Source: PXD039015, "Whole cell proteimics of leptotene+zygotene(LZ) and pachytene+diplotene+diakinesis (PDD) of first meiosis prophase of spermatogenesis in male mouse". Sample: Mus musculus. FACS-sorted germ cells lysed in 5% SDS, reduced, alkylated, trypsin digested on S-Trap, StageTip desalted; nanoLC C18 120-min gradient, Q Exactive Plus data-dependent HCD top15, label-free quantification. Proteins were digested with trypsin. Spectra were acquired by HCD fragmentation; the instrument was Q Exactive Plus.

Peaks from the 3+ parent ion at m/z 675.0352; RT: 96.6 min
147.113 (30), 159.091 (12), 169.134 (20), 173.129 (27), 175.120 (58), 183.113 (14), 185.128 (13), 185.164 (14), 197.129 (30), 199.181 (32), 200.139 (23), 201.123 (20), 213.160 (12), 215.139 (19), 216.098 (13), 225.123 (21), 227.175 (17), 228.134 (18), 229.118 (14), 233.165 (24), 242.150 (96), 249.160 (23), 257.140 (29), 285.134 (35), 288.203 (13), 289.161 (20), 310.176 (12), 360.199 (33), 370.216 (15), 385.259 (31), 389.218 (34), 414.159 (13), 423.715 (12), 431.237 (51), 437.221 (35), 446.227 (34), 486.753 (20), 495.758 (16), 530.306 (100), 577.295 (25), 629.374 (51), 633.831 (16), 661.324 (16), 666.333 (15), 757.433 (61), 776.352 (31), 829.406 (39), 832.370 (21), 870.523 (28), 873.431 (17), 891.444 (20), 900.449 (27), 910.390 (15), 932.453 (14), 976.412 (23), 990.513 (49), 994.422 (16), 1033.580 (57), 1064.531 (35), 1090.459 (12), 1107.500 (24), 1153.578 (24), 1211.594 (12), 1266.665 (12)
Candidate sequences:
* RGPGPGGPNTVYLQVVAAGGR (very strong, 99%)
Modifications: none; Molecular formula: C88H143N29O26; Precursor mass error: +3.9 ppm; Species: Mus musculus; Order not fixed by the main ion series: R1-T10
Peak labels: 530.31 (y6), 242.15 (internal-LQ), 757.43 (y8), 175.12 (y1), 1033.58 (y10), 431.24 (y5), 629.37 (y7), 990.51 (b11), 437.22 (b10-H2O^2+), 446.23 (b10^2+), 360.20 (y4), 257.14 (y6-NH3^2+), 870.52 (y9), 173.13 (internal-TV-CO), 577.30 (b12^2+), 1153.58 (b12), 200.14 (internal-QV-CO), 289.16 (y3), 891.44 (b10), 201.12 (internal-TV), 486.75 (b11-H2O^2+), 228.13 (internal-QV), 873.43 (b10-H2O), 495.76 (b11^2+), 633.83 (b13^2+), 183.11 (internal-TV-H2O), 216.10 (internal-NT), 1266.67 (b13)